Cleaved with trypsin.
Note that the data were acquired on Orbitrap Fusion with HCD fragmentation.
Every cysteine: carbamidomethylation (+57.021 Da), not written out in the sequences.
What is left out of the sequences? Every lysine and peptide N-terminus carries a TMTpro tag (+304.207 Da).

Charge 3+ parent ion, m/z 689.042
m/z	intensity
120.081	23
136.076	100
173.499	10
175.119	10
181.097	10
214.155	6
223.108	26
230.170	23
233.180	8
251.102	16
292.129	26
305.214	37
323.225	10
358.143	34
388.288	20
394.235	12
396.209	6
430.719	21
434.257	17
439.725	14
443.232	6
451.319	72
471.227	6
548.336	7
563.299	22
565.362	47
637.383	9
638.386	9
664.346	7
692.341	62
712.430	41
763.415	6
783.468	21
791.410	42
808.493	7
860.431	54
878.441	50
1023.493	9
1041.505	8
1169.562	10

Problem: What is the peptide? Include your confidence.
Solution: EEEVSYQLAFNK
How sure: 0.99

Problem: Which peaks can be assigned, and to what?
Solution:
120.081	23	F immonium
136.076	100	Y immonium
173.499	10	none
175.119	10	none
181.097	10	none
214.155	6	none
223.108	26	internal SY-CO
230.170	23	none
233.180	8	none
251.102	16	internal SY
292.129	26	internal YQ
305.214	37	tag ion
323.225	10	none
358.143	34	none
388.288	20	none
394.235	12	none
396.209	6	none
430.719	21	none
434.257	17	b1
439.725	14	none
443.232	6	none
451.319	72	y1
471.227	6	none
548.336	7	y2-NH3
563.299	22	b2
565.362	47	y2
637.383	9	none
638.386	9	none
664.346	7	a3
692.341	62	b3
712.430	41	y3
763.415	6	a4
783.468	21	y4
791.410	42	b4
808.493	7	none
860.431	54	b5-H2O
878.441	50	b5
1023.493	9	b6-H2O
1041.505	8	b6
1169.562	10	b7

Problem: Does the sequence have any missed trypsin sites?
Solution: No site was missed.

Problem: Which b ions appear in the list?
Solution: b1, b2, b3, b4, b5, b6 and b7.